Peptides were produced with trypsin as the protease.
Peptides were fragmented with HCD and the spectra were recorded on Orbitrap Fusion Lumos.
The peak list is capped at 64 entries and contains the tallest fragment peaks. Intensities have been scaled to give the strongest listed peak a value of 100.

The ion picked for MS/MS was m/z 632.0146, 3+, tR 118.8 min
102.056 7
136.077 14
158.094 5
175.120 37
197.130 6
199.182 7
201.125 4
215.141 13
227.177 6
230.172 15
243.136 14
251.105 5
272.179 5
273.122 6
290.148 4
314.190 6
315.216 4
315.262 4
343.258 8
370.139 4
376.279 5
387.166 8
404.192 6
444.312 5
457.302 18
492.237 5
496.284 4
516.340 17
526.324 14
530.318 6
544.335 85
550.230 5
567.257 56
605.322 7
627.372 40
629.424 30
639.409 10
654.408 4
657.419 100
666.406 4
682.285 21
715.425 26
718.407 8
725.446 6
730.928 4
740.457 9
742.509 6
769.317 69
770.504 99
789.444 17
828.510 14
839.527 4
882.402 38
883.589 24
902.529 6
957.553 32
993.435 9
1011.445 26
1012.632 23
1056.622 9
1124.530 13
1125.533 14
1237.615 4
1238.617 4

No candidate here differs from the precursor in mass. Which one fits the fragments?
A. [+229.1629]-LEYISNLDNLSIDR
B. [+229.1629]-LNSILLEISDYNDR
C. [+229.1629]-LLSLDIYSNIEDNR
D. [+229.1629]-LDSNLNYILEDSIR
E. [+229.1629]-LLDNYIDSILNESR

[+229.1629]-LNSILLEISDYNDR, listed as B.

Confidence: high
Marked peaks: 175.12 = y1 | 290.15 = y2 | 404.19 = y3 | 567.26 = y4 | 682.29 = y5 | 769.32 = y6 | 882.40 = y7 | 1011.45 = y8 | 1124.53 = y9 | 1237.62 = y10 | 343.26 = b1 | 457.30 = b2 | 544.34 = b3 | 657.42 = b4 | 770.50 = b5 | 883.59 = b6 | 1012.63 = b7 | 158.09 = y1-NH3 | 273.12 = y2-NH3 | 387.17 = y3-NH3 | 550.23 = y4-NH3 | 993.44 = y8-H2O | 526.32 = b3-H2O | 639.41 = b4-H2O | 315.26 = a1 | 516.34 = a3 | 629.42 = a4 | 742.51 = a5 | 199.18 = internal IL-CO | 201.13 = internal SI | 215.14 = internal LE-CO | 227.18 = internal IL | 243.14 = internal LE | 102.06 = E immonium | 136.08 = Y immonium | 230.17 = cleaved tag | 1125.53 = y9 isotope | 1238.62 = y10 isotope
Probable co-eluting peptide: [+229.1629]-M[+15.9949]DLLALVETDLDAM[+15.9949]K[+229.1629]K[+229.1629] (4+, m/z 632.11): 376.28 = y1 | 492.24 = b2 | 605.32 = b3 | 718.41 = b4 | 789.44 = b5 | 902.53 = b6